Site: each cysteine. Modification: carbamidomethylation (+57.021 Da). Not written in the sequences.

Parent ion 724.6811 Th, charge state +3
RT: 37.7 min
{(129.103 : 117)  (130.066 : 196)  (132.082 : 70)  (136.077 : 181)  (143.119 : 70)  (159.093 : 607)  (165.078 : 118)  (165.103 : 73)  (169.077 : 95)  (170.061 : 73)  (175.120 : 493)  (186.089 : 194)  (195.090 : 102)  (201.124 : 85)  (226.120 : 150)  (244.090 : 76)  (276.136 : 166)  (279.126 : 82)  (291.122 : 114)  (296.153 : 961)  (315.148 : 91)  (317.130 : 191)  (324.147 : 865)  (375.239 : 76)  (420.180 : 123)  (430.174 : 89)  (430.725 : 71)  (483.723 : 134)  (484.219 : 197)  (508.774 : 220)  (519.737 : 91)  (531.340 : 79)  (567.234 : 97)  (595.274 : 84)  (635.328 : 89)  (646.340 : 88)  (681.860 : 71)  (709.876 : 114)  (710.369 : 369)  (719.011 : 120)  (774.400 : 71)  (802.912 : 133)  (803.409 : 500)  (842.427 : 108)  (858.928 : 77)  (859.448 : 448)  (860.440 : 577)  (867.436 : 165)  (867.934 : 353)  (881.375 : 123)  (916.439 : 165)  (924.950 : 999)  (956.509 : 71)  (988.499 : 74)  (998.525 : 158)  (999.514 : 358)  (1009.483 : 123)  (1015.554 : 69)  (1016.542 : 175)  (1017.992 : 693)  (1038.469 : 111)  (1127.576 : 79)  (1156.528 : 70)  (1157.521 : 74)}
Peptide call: HWNEWGAFQPQMQ[Deamidated]SLRR
Match confidence: 0.85
Alternatives: HWNEWGAFQPQ[Deamidated]MQSLRR - 0.10
PTMs: deamidation on Q13
Elemental formula: C97H138N30O26S
Cleavages seen: 10 of 16
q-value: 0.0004
Precursor neutral mass: 2171.021 Da
Residues whose order the peaks leave open: F8-Q9, P10-Q13, S14-R16
Annotation under the best match:
| m/z | ion |
|---|---|
| 175.120 | y1 +R |
| 531.340 | y4 +SLR |
| 1016.542 | y8 |
| 508.774 | y8++ |
| 646.340 | y10++ +FQ |
| 681.860 | y11++ +A |
| 710.369 | y12++ +G |
| 803.409 | y13++ +W |
| 867.934 | y14++ +E |
| 924.950 | y15++ +N |
| 1017.992 | y16++ +W |
| 324.147 | b2 +HW |
| 567.234 | b4 +NE |
| 881.375 | b7 +WGA |
| 774.400 | y6-NH3 |
| 998.525 | y8-H2O |
| 999.514 | y8-NH3 |
| 1127.576 | y9-NH3 |
| 858.928 | y14-H2O++ |
| 916.439 | y15-NH3++ |
| 1009.483 | y16-NH3++ |
| 420.180 | b3-H2O |
| 296.153 | a2 |
| 719.011 | precursor-NH3+++ |
| 201.124 | internal SL |
| 226.120 | internal QP |
| 276.136 | internal FQ |
| 315.148 | internal WGA |
| 430.174 | internal WNE |
| 159.093 | immonium W |

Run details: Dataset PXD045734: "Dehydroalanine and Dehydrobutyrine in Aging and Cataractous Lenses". Sample species: Homo sapiens. Experimental condition: material: lens fiber cells; extract: urea-insoluble fraction. Protein cleavage by trypsin. Spectra were acquired by HCD fragmentation; the instrument was Q Exactive.